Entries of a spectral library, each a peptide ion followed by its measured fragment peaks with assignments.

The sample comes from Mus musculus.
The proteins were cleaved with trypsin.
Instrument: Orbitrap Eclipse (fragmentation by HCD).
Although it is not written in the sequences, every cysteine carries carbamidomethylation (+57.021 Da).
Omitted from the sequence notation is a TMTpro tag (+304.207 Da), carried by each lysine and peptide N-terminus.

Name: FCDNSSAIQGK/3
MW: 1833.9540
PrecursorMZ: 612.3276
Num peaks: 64
110.071 3
116.017 3
157.061 4
157.134 5
169.061 3
181.599 8
181.606 4
185.056 4
226.164 8 y1++
230.077 5 int. DN
230.170 12
233.180 5
236.066 4
242.150 4 int. IQ
253.093 4
254.674 9 y2++
276.065 3 int. CD
305.215 17 cleaved tag
306.661 6
309.699 17
318.670 4
323.225 4
351.094 4
388.288 4
390.109 3 int. CDN
398.685 8
421.196 6
424.288 6 a1+
431.569 5
451.230 4
451.320 29 y1+
452.283 54 b1+
455.706 19
464.712 15
469.310 8
471.260 5
480.592 5
481.211 4
481.706 10
490.217 10
508.342 100 y2+
521.305 4
584.319 3 a2+
618.390 10 y3-H2O+
619.375 26 y3-NH3+
636.401 50 y3+
649.367 4
666.412 4
727.342 40 b3+
744.369 4
749.485 14 y4+
820.521 4 y5+
841.385 18 b4+
910.406 8 b5-H2O+
928.417 9 b5+
980.419 4
987.455 5 a6+
997.438 19 b6-H2O+
1015.449 17 b6+
1058.492 6 a7+
1059.495 7 a7+ iso1
1068.477 7 b7-H2O+
1069.473 9 b7-H2O+ iso1
1086.485 26 b7+
Probability correct: 99%

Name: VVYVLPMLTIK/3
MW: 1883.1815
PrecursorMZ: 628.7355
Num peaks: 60
120.081 2
136.076 8 imm. Y
153.102 18
181.599 7
181.606 3
183.150 2 int. LP-CO
187.144 6 int. LT-CO
201.106 27 int. PM-CO
211.145 2 int. LP
215.139 2 int. LT
217.137 2 int. ML-CO
229.101 28 int. PM
230.171 6
233.181 2
245.132 2 int. ML
305.215 9 cleaved tag
324.175 1
328.169 4
333.711 2
342.185 7 int. LPM
376.288 11 a1+
380.766 1 y4-H2O++
383.246 5
388.289 3
399.206 1
403.281 2
404.283 36 b1+
425.222 11
439.788 3
443.232 3 int. PMLT
450.318 3
451.320 60 y1+
475.357 2 a2+
502.350 2
503.352 53 b2+
503.819 1 y6++
538.306 2
563.403 2
564.405 29 y2+
638.420 10 a3+
647.441 2 y3-H2O+
664.451 1
665.413 4
665.453 34 y3+
666.415 100 b3+
675.436 2
737.489 10 a4+
760.526 3 y4-H2O+
764.483 4
765.484 96 b4+
778.536 14 y4+
785.453 1
850.571 3 a5+
877.565 2
878.567 52 b5+
909.576 4 y5+
988.620 2 y6-H2O+
1006.629 8 y6+
1046.562 2
1106.660 2 b7+
Probability correct: 99%

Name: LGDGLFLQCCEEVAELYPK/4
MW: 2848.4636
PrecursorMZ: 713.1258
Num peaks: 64
119.049 3
120.081 28 imm. F
136.076 26 imm. Y
171.113 2 int. GL
178.065 3
181.599 7
199.071 3
201.087 7 int. AE
230.170 4
233.165 3
242.150 4 int. LQ
259.093 3 int. EE
262.086 2 int. CE-CO
272.070 2 int. CE-H2O
274.690 23 y2++
289.097 3 int. QC
290.081 7 int. CE
305.215 7 cleaved tag
321.069 7 int. CC
340.151 2
341.092 4
359.102 4
380.730 2
388.288 5
390.304 4 a1+
401.113 3 int. CEE-H2O
402.181 2 int. LQC
418.299 11 b1+
419.123 13 int. CEE
432.101 3 int. CCE-H2O
450.111 9 int. CCE
450.317 2
451.320 32 y1+
454.264 5
470.134 2
475.320 3 b2+
510.807 4
518.192 3 int. CEEV
547.371 6
548.373 100 y2+
551.159 2
561.143 5
578.170 2 int. QCCE
579.154 13 int. CCEE
590.347 17 b3+
647.369 37 b4+
654.851 4
678.222 2
689.201 3
690.186 2
707.212 3
711.437 11 y3+
732.458 19 a5+
759.451 3
760.453 68 b5+
820.297 2
879.526 7 a6+
907.521 50 b6+
967.366 2
992.608 2 a7+
1020.605 26 b7+
1037.630 3
1148.664 19 b8+
1308.694 5 b9+
Probability correct: 99%

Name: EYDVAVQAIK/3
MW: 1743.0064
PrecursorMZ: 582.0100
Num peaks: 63
117.102 1
136.076 1 imm. Y
143.118 3 int. VA-CO
155.082 2
157.134 1
171.113 2 int. VA
172.108 2 int. QA-CO
181.600 2
182.093 2
200.103 3 int. QA
228.135 7 int. VQ
230.170 4
233.181 1
278.183 3
279.098 2 int. YD
282.706 2 y2++
299.172 4 int. AVQ
305.215 4 cleaved tag
327.717 3
356.678 3
373.249 7
384.259 2
388.231 2
388.289 2
406.212 10
418.299 1
434.258 9 b1+
441.731 9
442.274 4
450.318 2
451.320 65 y1+
461.305 1
491.265 1
555.358 2
563.402 1
564.405 44 y2+
565.368 1
590.290 2
590.813 2
597.321 6 b2+
634.439 1
635.442 37 y3+
654.426 2
711.346 3
712.348 90 b3+
745.489 3 y4-H2O+
746.474 13 y4-NH3+
763.501 15 y4+
776.391 1
783.422 4 a4+
810.418 1
811.417 58 b4+
854.459 4 a5+
862.569 2 y5+
863.423 3
881.451 3
882.453 100 b5+
953.527 2 a6+
976.506 1
977.509 1
981.522 22 b6+
1109.581 2 b7+
1180.619 1 b8+
Probability correct: 99%

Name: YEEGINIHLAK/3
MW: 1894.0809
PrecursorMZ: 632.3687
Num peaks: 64
110.071 40 imm. H
112.278 2
120.081 2
181.600 6
200.139 3 int. IN-CO
223.155 9 int. IH-CO
228.134 2 int. IN
230.170 7
233.180 3
247.111 3
251.150 14 int. IH
285.156 3 int. GIN
304.177 2
305.215 6 cleaved tag
363.685 3
365.193 2 int. NIH
386.754 20 y4++
388.288 3
392.196 4
440.283 3 a1+
448.738 5
451.320 29 y1+
468.278 10 b1+
505.760 3
521.354 4
522.357 86 y2+
562.302 5
597.320 12 b2+
608.320 4
616.833 6
617.381 2
634.439 2
635.441 63 y3+
645.425 3
661.385 2
687.373 6 b9++
722.891 4 b10++
726.363 16 b3+
765.374 4 b4-H2O+
772.500 31 y4+
782.383 2
783.385 62 b4+
867.479 6
867.979 8
868.475 13 a5+
870.488 9
885.585 3 y5+
895.470 2
896.468 37 b5+
982.517 8 a6+
999.627 5 y6+
1009.510 4
1010.511 100 b6+
1010.573 2
1011.502 5
1095.600 9 a7+
1123.595 52 b7+
1260.656 4 b8+
1572.814 3
1574.814 4
1580.831 2
1582.844 2
1584.850 4
1586.852 3
Probability correct: 99%

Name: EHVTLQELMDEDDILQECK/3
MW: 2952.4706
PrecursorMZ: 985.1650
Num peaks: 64
181.600 39
181.606 5
225.123 4
242.150 5 int. LQ
258.108 8 int. QE
286.162 7 b2++
305.214 5 cleaved tag
335.696 4 b3++
343.198 4 int. TLQ
354.166 5
360.104 6 int. DED
371.192 11 int. LQE
375.168 5
377.214 18 b4-H2O++
386.220 23 b4++
388.288 5
433.756 4 b5-H2O++
434.257 22 b1+
442.761 10 b5++
446.531 4
451.277 7
451.320 29 y1+
475.130 7 int. DEDD
492.792 5
493.783 4
506.791 31 b6++
543.322 5 a2+
557.315 9
559.818 3
562.308 6 b7-H2O++
571.313 100 b2+
606.172 7
611.351 45 y2+
613.857 6
619.349 4
627.855 27 b8++
642.390 6 a3+
670.384 37 b3+
722.383 7 y3-H2O+
740.394 38 y3+
750.888 14 b10++
753.425 7 b4-H2O+
771.433 24 b4+
815.412 7 b11++
821.408 5
850.441 7 y4-H2O+
851.425 12 y4-NH3+
866.504 7 b5-H2O+
868.451 24 y4+
872.918 7 b12++
874.444 4
884.515 21 b5+
921.434 4 b13-H2O++
921.926 12 b13-NH3++
930.437 20 b13++
981.535 29 y5+
1012.573 13 b6+
1141.616 17 b7+
1209.644 4 y7+
1249.404 4
1254.701 10 b8+
1358.501 4
1803.324 4
1860.867 6
Probability correct: 99%